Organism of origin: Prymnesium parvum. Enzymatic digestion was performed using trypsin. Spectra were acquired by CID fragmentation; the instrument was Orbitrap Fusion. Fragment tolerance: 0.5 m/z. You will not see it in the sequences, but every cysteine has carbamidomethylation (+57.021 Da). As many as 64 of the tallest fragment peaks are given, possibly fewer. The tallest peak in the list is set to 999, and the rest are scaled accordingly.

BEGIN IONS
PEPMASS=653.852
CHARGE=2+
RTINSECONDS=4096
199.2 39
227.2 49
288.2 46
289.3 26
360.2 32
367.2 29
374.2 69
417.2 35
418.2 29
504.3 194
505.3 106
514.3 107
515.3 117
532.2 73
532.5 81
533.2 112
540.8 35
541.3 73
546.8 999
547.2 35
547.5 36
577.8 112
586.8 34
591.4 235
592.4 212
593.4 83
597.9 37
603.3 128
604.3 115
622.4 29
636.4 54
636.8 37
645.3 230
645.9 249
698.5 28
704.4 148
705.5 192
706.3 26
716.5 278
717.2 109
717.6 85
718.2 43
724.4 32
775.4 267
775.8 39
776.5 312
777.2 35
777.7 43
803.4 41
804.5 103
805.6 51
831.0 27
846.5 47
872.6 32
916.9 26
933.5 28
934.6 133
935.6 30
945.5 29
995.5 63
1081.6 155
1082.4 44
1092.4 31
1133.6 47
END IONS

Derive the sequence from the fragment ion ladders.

The neutral mass calculated from the precursor m/z 653.852 and charge 2+ is 1305.689 Da.

Reading from the C-terminal end, the y series starts at water plus a proton (19.018):
y2 288.2: +269.2 = a gap that fits L/I + R (order open)
y3 417.2: +129.0 = E
y4 504.3: +87.1 = S
y5 591.4: +87.1 = S
y6 704.4: +113.0 = L/I
y7 775.4: +71.0 = A
y8 846.5: +71.1 = A
y9 933.5: +87.0 = S
Delta (MH+ - last y): 373.2 = a gap of unknown composition

The b series goes from the N-terminus, and its starting value is a proton (1.007):
b2 227.2: +226.2 = a gap that fits E + P, or L/I + L/I (order open)
b3 374.2: +147.0 = possibly F, or M(+15.99)
b 603.3: +229.1 = a gap that fits D + N, or K/Q + T (order open)
b 716.5: +113.2 = L/I
b 803.4: +86.9 = S

Putting the steps together: <gap 226.2><gap 147.0>SAALSSE<gap 269.2>. This is not a full sequence. L stands for leucine or isoleucine, which have the same mass.

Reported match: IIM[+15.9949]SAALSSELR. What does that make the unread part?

226.2: II, 226.168 by calculation
147.0: M[+15.9949], 147.035 by calculation
269.2: LR, 269.185 by calculation
The peptide's calculated mass is 1305.696 Da.

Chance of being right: 0.99
Peak assignments: a2 199.2, b2 227.2, y2 288.2, b3 374.2, y3 417.2, y4 504.3, b5-H2O 514.3, b5-NH3 515.3, y10++ 540.8, y5 591.4, b6 603.3, b7-H2O 698.5, y6 704.4, b7 716.5, y7 775.4, b8 803.4, y8 846.5, b9-H2O 872.6, y9 933.5